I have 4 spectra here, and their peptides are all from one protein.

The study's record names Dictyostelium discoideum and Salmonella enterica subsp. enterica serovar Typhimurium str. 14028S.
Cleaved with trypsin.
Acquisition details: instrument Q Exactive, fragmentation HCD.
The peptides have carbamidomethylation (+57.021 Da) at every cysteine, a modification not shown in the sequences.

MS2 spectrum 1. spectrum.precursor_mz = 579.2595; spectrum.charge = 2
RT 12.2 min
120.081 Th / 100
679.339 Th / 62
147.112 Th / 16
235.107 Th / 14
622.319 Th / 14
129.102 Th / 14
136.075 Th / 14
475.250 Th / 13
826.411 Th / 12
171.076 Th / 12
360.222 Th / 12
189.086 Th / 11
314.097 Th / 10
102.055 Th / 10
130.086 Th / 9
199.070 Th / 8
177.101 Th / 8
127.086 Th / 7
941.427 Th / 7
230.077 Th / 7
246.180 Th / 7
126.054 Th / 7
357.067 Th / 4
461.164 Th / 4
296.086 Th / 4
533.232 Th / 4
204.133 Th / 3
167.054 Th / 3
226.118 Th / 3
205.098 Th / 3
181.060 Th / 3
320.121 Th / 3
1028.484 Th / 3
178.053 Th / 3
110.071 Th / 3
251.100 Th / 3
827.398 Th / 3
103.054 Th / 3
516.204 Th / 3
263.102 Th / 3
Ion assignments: a_1 = 102.055, Imm-F = 120.081, y_1-H2O = 129.102, y_1-NH3 = 130.086, y_1 = 147.112, int(FG-CO) = 177.101, a_2 = 189.086, b_2-H2O = 199.070, int(FG) = 205.098, int(DN) = 230.077, int(DF-CO) = 235.107, y_2 = 246.180, int(DF) = 263.102, b_3-H2O = 314.097, int(DFG) = 320.121, y_3 = 360.222, b_4-H2O = 461.164, y_4 = 475.250, y_5 = 622.319, y_6 = 679.339, y_7 = 826.411, y_8 = 941.427
Proposed peptides:
1. ESDFGFDNVK 0.99

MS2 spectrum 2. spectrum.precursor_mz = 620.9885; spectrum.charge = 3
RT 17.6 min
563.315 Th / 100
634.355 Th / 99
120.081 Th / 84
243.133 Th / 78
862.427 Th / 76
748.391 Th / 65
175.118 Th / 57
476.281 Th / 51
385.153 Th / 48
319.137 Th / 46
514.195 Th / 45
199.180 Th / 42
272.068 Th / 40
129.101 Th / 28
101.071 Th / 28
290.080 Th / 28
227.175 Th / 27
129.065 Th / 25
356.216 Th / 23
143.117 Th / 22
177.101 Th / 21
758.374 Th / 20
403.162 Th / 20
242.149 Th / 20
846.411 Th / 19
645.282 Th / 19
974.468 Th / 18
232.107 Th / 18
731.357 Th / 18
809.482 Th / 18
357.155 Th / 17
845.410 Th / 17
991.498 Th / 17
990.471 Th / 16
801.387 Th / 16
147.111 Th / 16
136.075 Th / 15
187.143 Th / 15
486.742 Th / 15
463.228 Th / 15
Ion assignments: Imm-Q = 101.071, y_1 = 175.118, int(LL-CO) = 199.180, int(LL) = 227.175, int(LQ) = 242.149, int(LE) = 243.133, b_2-H2O = 272.068, b_2 = 290.080, int(LEL) = 356.216, b_3-H2O = 385.153, b_3 = 403.162, y_4 = 476.281, y_9-H2O++ = 486.742, b_4-H2O = 514.195, y_5 = 563.315, y_6 = 634.355, b_5 = 645.282, y_7-NH3 = 731.357, y_7 = 748.391, b_6 = 758.374, y_8-NH3 = 845.410, y_8 = 862.427
Proposed peptides:
1. ECLELLLQNNASTSLR 0.99

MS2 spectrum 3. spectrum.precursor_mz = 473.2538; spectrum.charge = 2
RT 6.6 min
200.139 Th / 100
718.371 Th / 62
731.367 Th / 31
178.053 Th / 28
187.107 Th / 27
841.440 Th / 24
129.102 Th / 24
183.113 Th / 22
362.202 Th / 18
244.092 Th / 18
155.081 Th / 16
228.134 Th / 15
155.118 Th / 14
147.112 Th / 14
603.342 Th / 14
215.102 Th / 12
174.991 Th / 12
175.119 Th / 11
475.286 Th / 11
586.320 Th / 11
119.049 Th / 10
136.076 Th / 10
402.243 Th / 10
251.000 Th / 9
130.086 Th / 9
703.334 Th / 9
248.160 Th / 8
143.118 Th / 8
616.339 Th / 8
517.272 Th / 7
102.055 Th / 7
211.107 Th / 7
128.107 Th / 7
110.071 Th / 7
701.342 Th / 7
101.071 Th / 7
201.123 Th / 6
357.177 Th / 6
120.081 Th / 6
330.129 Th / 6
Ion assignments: Imm-Q = 101.071, y_1-H2O = 129.102, y_1-NH3 = 130.086, y_1 = 147.112, a_2 = 200.139, b_2-NH3 = 211.107, b_2 = 228.134, int(DQ) = 244.092, y_2 = 248.160, int(LDQ) = 357.177, y_3 = 362.202, y_4 = 475.286, y_5-NH3 = 586.320, y_5 = 603.342, y_6-NH3 = 701.342, y_6 = 718.371
Proposed peptides:
1. NLDQLNTK 0.99

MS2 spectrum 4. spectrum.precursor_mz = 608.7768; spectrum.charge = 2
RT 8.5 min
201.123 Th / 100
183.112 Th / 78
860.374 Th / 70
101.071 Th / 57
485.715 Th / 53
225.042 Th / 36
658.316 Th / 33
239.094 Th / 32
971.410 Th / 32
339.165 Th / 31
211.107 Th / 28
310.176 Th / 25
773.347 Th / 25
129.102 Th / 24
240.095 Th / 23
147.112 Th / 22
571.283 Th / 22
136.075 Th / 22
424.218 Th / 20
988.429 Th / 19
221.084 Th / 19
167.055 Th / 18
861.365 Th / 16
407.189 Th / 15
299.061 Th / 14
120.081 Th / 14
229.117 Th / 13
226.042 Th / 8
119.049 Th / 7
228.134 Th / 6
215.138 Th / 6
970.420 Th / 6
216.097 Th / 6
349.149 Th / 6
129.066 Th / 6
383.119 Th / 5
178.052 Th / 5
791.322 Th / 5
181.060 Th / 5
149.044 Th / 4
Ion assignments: Imm-Q = 101.071, Imm-F = 120.081, y_1-H2O = 129.102, Imm-Y = 136.075, y_1 = 147.112, a_2 = 201.123, b_2-H2O = 211.107, int(QS) = 216.097, int(VQ) = 228.134, b_2 = 229.117, y_2 = 310.176, b_3-H2O = 339.165, int(SFN) = 349.149, y_3-NH3 = 407.189, y_3 = 424.218, y_8-H2O++ = 485.715, y_4 = 571.283, y_5 = 658.316, y_6 = 773.347, y_7 = 860.374, y_8-H2O = 970.420, y_8-NH3 = 971.410, y_8 = 988.429
Proposed peptides:
1. EVQSDSFNYK 0.99

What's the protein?
Poly [ADP-ribose] polymerase (DDB_G0289141, Q54HY5, Dictyostelium discoideum).